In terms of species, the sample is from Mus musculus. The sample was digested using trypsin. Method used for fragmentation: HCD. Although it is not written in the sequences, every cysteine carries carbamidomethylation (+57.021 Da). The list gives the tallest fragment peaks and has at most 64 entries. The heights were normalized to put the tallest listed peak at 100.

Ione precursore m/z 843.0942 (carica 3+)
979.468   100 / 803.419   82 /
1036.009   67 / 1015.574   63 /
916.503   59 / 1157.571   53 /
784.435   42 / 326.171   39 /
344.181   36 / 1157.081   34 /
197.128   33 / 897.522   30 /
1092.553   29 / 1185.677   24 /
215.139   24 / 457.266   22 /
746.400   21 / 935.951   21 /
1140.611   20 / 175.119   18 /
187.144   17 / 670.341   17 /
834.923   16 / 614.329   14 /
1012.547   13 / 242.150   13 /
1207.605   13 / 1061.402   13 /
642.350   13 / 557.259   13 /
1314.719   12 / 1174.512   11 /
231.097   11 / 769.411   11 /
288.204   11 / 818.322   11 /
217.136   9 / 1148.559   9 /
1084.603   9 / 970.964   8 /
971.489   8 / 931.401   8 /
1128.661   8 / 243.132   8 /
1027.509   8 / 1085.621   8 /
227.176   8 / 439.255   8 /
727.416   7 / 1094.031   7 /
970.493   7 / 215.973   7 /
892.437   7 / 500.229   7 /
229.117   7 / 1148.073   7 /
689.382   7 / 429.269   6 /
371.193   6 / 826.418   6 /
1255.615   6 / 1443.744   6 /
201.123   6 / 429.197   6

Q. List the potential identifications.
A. LTELLSSDRQEDQDLGLYYLR
Match confidence: 99%

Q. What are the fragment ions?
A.
979.47 → y16^2
1036.01 → y17^2
784.44 → y6
326.17 → b3-H2O
344.18 → b3
1157.08 → y19^2
197.13 → b2-H2O
897.52 → y7
1092.55 → y18^2
215.14 → b2
457.27 → b4
935.95 → y15^2
1140.61 → y9
175.12 → y1
187.14 → a2
834.92 → y13^2
614.33 → y4
1012.55 → y8
1207.61 → y20^2
231.10 → TE internal
288.20 → y2
1148.56 → y19-NH3^2
970.96 → y16-NH3^2
243.13 → EL internal
227.18 → LL internal
439.26 → b4-H2O
727.42 → y5
892.44 → y14^2
229.12 → DL internal
1148.07 → y19-H2O^2
429.27 → a4
826.42 → y13-NH3^2
201.12 → LS internal

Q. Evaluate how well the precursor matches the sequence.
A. The theoretical value, m/z 843.0940, yields a relative error of +0.2 ppm.

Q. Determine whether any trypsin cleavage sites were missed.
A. 1 skipped, after R9.

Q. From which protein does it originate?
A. Baculoviral IAP repeat-containing protein 1a (Naip1, Q9QWK5), residues 756 to 776; it is shared, with other genes numbering 6.